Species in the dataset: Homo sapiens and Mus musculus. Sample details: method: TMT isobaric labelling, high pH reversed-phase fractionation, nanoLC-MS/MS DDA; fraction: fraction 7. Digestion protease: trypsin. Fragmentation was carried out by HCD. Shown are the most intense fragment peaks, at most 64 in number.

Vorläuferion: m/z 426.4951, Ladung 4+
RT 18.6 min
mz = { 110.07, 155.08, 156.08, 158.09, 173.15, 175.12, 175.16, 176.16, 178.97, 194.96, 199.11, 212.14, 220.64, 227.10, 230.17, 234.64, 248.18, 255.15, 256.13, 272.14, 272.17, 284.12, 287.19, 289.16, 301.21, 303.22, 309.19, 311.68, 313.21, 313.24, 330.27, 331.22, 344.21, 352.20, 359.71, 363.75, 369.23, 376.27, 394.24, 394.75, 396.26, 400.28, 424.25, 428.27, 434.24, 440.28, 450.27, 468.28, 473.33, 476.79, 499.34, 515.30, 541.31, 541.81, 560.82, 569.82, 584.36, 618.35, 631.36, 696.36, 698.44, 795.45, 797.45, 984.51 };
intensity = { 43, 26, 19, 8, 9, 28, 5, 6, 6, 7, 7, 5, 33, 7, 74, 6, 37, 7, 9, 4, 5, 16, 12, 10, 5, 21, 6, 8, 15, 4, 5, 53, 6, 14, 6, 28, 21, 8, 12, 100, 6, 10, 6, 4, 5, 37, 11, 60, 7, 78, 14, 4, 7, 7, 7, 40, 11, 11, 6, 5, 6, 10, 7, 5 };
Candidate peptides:
1. [+229.1629]-THPGEPEK[+229.1629]PPR, secure, 99%
PTMs: a TMT 6/10/11-plex tag on the N-terminus and a TMT 6/10/11-plex tag on K8 | Share of listed intensity explained: 60% | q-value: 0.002 | Observed mass: 1701.951 Da | Specificity: one end was not made by the enzyme
Marked peaks:
- immonium H, 110.07
- internal-PG, 155.08
- y_1-NH3, 158.09
- y_1, 175.12
- internal-EP-CO, 199.11
- internal-EP, 227.10
- tag ion, 230.17
- b_2++, 234.64
- y_2-NH3, 255.15
- y_2, 272.17
- internal-PGE, 284.12
- a_1, 303.22
- b_4++, 311.68
- b_1, 331.22
- y_3-NH3, 352.20
- y_4++, 363.75
- y_3, 369.23
- y_5++, 428.27
- a_2, 440.28
- b_2-H2O, 450.27
- b_2, 468.28
- y_6++, 476.79
- y_7++, 541.31
- y_7++ isotope, 541.81
- y_8-H2O++, 560.82
- y_8++, 569.82
- internal-PEK[+229.1629], 584.36
- y_9++, 618.35